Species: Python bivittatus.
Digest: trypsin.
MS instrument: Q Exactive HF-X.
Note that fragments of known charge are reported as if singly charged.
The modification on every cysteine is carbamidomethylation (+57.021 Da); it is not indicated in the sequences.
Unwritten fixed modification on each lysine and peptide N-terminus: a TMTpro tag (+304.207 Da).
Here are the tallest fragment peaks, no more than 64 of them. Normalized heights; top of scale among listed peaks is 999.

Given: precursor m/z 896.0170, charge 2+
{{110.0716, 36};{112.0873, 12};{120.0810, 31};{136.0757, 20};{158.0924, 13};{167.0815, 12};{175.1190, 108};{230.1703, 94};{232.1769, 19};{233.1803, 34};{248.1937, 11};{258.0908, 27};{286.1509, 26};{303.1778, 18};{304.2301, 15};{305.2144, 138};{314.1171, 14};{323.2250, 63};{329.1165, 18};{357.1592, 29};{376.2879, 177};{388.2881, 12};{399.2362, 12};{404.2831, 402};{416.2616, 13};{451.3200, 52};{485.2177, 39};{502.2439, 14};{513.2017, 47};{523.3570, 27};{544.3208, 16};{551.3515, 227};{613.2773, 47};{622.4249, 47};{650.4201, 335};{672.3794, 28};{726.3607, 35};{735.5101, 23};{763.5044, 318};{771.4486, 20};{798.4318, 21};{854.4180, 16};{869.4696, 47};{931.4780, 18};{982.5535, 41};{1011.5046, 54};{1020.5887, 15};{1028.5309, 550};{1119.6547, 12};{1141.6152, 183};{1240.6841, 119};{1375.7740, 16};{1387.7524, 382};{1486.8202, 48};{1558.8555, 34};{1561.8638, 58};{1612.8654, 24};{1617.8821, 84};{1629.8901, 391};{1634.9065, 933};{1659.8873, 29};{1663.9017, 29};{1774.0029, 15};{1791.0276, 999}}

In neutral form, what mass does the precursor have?
It is 1790.019 Da, since (m/z − 1.00728) × 2 gives that value.

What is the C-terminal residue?
R, that is, arginine.

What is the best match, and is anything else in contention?
  VFVIPCVQQIQR (99%)

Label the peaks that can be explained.
y1 at 175.12, y2 at 303.18, y3 at 416.26, y4 at 544.32, y5 at 672.38, y6 at 771.45, y7 at 931.48, y8 at 1028.53, y9 at 1141.62, y10 at 1240.68, y11 at 1387.75, b1 at 404.28, b2 at 551.35, b3 at 650.42, b4 at 763.50, b6 at 1020.59, b7 at 1119.65, b9 at 1375.77, y1-17 at 158.09, y2-17 at 286.15, y3-17 at 399.24, y8-17 at 1011.50, a1 at 376.29, a2 at 523.36, a3 at 622.42, a4 at 735.51, prec at 1791.03, int(PC) at 258.09, int(PCV) at 357.16, int(PCVQ) at 485.22, int(PCVQQ) at 613.28, int(PCVQQI) at 726.36, Imm-R-17 at 112.09, Imm-F at 120.08, cleaved tag at 305.21

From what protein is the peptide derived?
Flotillin (FLOT1, A0A9F2RB87), residues 29 to 40.